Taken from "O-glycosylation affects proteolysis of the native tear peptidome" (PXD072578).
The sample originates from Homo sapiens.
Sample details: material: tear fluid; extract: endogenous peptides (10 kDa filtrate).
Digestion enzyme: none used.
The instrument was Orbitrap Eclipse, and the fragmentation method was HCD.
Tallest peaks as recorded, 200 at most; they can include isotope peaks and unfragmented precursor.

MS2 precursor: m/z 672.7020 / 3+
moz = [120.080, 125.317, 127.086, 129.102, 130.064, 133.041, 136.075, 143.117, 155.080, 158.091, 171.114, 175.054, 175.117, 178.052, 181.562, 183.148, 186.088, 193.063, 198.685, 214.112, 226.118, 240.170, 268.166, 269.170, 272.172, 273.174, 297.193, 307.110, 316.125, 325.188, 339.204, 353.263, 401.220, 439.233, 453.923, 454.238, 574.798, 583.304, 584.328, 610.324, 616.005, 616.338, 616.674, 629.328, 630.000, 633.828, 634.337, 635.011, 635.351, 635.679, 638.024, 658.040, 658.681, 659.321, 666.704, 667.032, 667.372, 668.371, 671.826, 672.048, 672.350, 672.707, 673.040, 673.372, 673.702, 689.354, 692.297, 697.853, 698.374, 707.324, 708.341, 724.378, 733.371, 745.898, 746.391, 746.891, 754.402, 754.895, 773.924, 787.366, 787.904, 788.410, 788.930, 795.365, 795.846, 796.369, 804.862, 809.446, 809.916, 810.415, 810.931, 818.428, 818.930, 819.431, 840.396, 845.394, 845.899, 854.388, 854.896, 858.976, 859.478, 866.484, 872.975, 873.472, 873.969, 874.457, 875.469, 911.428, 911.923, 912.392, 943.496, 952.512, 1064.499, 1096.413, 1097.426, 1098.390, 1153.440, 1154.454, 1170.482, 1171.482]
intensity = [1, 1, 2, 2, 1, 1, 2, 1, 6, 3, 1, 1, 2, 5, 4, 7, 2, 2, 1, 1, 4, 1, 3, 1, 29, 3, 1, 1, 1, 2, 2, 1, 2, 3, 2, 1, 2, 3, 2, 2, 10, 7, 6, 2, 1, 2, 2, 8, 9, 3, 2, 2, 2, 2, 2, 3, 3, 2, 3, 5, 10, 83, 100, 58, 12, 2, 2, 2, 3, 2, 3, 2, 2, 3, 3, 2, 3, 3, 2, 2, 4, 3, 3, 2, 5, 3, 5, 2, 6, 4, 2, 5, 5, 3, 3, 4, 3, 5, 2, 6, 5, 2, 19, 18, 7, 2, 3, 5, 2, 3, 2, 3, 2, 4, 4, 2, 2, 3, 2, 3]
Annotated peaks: 673.04 -> parent+++ isotope | 672.71 -> parent+++ | 673.37 -> parent+++ 2nd isotope | 272.17 -> y2+ | 872.98 -> b15++ | 873.47 -> b15++ isotope | 673.70 -> parent+++ 3rd isotope | 616.01 -> y15+++ | 635.35 -> y16+++ isotope | 635.01 -> y16+++ | 616.34 -> y15+++ isotope | 873.97 -> b15++ 2nd isotope | 809.92 -> y13-NH3++ | 616.67 -> y15+++ 2nd isotope | 818.93 -> y13++ isotope | 818.43 -> y13++ | 810.42 -> y13-NH3++ isotope | 745.90 -> y12-NH3++ | 273.17 -> y2+ isotope | 667.37 -> parent-NH3+++ isotope | 158.09 -> y1-NH3+ | 268.17 -> b3+ | 754.40 -> y12++ | 819.43 -> y13++ 2nd isotope | 583.30 -> y9++ | 667.03 -> parent-NH3+++ | 175.12 -> y1+ | 339.20 -> int. PIQ | 943.50 -> y16-NH3++ | 574.80 -> y9-NH3++ | 697.85 -> y11++ | 401.22 -> y3+ | 633.83 -> y10++ | 689.35 -> y11-NH3++ | 666.70 -> parent-H2O+++ | 143.12 -> a2+ | 171.11 -> b2+ | 240.17 -> a3+
Candidate: LGPIQLQTPPRREEEPR, high, 99%
Modified residues: none; Molecular formula: C87H146N28O27; Calculated monoisotopic mass: 2015.0912 Da; Error: -3.5 ppm; Share of listed intensity explained: 66%; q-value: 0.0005; Species: Homo sapiens; Neutral mass: 2015.084 Da; Order not fixed by the main ion series: P9-E14